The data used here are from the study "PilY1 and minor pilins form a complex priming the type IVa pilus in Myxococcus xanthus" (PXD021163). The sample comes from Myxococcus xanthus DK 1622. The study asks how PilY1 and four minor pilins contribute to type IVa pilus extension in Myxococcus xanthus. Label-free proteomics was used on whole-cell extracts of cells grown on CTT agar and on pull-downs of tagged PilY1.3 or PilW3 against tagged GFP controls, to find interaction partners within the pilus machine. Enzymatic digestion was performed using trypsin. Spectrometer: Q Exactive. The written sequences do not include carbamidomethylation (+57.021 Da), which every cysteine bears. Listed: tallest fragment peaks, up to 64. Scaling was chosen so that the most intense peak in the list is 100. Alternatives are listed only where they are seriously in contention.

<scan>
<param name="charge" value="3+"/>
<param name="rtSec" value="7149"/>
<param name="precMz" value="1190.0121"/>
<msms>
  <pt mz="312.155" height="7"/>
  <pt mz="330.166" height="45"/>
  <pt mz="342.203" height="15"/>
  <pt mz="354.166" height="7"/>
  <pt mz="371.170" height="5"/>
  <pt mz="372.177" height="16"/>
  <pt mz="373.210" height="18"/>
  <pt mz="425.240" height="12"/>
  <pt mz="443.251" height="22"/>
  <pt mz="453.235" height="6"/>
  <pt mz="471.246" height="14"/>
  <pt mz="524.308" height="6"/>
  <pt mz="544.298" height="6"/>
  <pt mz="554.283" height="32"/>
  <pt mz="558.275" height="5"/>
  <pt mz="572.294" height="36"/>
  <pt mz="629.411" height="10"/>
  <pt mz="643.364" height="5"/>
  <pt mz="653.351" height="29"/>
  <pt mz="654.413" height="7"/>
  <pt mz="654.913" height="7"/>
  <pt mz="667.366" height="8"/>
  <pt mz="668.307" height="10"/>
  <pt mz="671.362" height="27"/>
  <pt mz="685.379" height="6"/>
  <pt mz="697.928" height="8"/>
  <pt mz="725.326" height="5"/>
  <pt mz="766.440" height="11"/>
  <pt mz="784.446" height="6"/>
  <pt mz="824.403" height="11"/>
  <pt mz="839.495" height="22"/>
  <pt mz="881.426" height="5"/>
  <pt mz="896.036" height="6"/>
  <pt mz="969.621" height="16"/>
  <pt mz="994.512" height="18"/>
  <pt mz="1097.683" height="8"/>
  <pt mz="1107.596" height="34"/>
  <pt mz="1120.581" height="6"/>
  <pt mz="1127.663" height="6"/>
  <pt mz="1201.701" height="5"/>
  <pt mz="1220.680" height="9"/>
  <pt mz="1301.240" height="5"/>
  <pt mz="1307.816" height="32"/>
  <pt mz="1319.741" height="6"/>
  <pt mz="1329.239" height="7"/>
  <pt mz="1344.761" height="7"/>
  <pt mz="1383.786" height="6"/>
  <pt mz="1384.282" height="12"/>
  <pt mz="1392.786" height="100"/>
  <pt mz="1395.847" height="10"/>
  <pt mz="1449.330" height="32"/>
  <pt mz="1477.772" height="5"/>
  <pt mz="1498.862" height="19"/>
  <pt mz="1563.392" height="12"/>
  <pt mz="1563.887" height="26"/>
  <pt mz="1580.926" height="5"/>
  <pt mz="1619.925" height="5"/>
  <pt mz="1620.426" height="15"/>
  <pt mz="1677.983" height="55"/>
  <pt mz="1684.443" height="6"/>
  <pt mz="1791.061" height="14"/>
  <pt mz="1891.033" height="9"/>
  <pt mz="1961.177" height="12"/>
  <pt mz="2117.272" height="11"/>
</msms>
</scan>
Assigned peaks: b3-18 at 312.16, b3 at 330.17, internal VEL at 342.20, internal ELE-18 at 354.17, internal PWS at 371.17, internal ELE at 372.18, b4-18 at 425.24, b4 at 443.25, internal VELE at 471.25, a5 at 544.30, b5-18 at 554.28, b5 at 572.29, y6 at 629.41, a6 at 643.36, b6-18 at 653.35, y13^2+ at 654.41, y13^2+ isotope at 654.91, b6 at 671.36, y14^2+ at 697.93, b7-18 at 766.44, b7 at 784.45, y16^2+ at 839.50, y17^2+ at 896.04, y10 at 969.62, y11 at 1097.68, y22^2+ at 1127.66, y13 at 1307.82, y27-18^2+ at 1383.79, y27-17^2+ at 1384.28, y27^2+ at 1392.79, y28^2+ at 1449.33, y29^2+ at 1498.86, y30^2+ at 1563.39, y30^2+ isotope at 1563.89, y15 at 1580.93, y31^2+ at 1619.93, y31^2+ isotope at 1620.43, y16 at 1677.98, y32^2+ at 1684.44, y17 at 1791.06, b18 at 1891.03, y19 at 1961.18, y21 at 2117.27
Best match: TVELEVLPSAQFHGVGILPWSPLQGGLLGGVLRK (50%) / TVELEVIPSAQFHGVGILPWSPLQGGLLGGVLRK (50%)
The sequence fits with Ile and with Leu.